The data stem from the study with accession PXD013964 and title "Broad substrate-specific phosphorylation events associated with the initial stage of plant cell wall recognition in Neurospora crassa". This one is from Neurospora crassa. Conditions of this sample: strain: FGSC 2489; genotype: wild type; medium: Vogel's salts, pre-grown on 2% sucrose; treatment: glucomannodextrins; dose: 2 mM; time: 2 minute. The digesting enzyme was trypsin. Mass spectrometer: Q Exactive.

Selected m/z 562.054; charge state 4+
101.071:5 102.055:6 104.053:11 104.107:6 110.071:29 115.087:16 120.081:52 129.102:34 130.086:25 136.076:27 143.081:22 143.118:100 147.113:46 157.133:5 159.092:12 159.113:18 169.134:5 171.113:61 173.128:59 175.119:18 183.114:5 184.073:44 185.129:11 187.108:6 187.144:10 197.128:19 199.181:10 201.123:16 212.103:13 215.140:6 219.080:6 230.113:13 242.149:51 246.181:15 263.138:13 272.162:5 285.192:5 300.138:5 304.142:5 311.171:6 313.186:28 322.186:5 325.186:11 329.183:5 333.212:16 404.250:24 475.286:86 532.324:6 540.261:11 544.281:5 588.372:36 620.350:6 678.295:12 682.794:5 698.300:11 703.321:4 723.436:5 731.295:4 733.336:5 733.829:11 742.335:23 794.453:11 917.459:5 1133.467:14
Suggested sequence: AVAAVSMLAHYLSDDLLAASVK
Conf.: probable, 90%
Also possible: none
Modified residues: none
Chemical formula: C100H165N25O31S
Cleavages seen: 9 of 21
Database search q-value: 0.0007
From protein: Cullin binding protein CanA (NCU08875, V5IKW9)
Precursor neutral mass: 2244.187 Da
Peak labels:
| m/z | ion |
|---|---|
| 104.053 | M immonium |
| 110.071 | H immonium |
| 115.087 | int(AA-CO) |
| 129.102 | y(1)-H2O |
| 130.086 | y(1)-NH3 |
| 136.076 | Y immonium |
| 143.081 | int(AA) |
| 143.118 | a(2) |
| 147.113 | y(1) |
| 157.133 | int(LA-CO) |
| 159.113 | int(VS-CO) |
| 171.113 | b(2) |
| 173.128 | int(LS-CO) |
| 183.114 | int(LS-H2O) |
| 185.129 | int(LA) |
| 187.108 | int(VS) |
| 201.123 | int(LS) |
| 212.103 | int(AAS-H2O) |
| 219.080 | int(SM) |
| 230.113 | int(AAS) |
| 242.149 | b(3) |
| 246.181 | y(2) |
| 285.192 | a(4) |
| 313.186 | b(4) |
| 322.186 | int(LAH) |
| 329.183 | int(AAVS) |
| 333.212 | y(3) |
| 404.250 | y(4) |
| 475.286 | y(5) |
| 588.372 | y(6) |